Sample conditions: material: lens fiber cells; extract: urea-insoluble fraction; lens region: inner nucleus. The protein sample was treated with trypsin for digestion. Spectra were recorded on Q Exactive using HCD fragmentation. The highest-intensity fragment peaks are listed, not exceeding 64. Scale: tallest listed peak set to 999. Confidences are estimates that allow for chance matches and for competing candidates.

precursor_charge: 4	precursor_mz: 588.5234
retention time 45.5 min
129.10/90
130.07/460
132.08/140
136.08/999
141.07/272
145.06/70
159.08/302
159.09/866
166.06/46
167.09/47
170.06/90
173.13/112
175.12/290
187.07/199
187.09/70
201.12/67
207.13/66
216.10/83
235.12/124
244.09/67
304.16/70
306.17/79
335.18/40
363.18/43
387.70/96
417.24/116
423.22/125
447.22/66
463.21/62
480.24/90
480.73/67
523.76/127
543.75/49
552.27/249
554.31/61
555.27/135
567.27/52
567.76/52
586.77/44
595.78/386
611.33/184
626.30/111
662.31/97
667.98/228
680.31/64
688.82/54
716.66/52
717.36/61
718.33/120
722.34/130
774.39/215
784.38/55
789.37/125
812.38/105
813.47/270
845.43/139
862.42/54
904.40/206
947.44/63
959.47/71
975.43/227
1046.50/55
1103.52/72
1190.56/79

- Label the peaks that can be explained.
  136.08 imm(Y), 145.06 int SG, 159.08 a2, 159.09 imm(W), 175.12 y1, 187.07 b2, 304.16 y2, 306.17 y4²⁺, 387.70 y5²⁺, 417.24 y3, 423.22 y6²⁺, 480.24 y7²⁺, 523.76 y8²⁺, 543.75 y9-NH3²⁺, 552.27 y9²⁺, 555.27 int PRWD, 586.77 y10-H2O²⁺, 595.78 y10²⁺, 611.33 y4, 626.30 int PRWDA, 667.98 y16³⁺, 680.31 y11-NH3²⁺, 688.82 y11²⁺, 722.34 y17³⁺, 774.39 y5, 789.37 b6, 812.38 int PRWDAW, 845.43 y6, 904.40 b7, 947.44 a8, 959.47 y7, 975.43 b8, 1046.50 y8, 1103.52 y9, 1190.56 y10

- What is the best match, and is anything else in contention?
  #1 GEYPRWDAWSGSNAYH[+57.0215]IER, probable

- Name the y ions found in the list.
  y1, y2, y3, y4, y5, y6, y7, y8, y9, y10, y11, y16 and y17.

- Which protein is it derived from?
  Beta-crystallin A3 (CRYBA1, P05813), residues 91 to 109.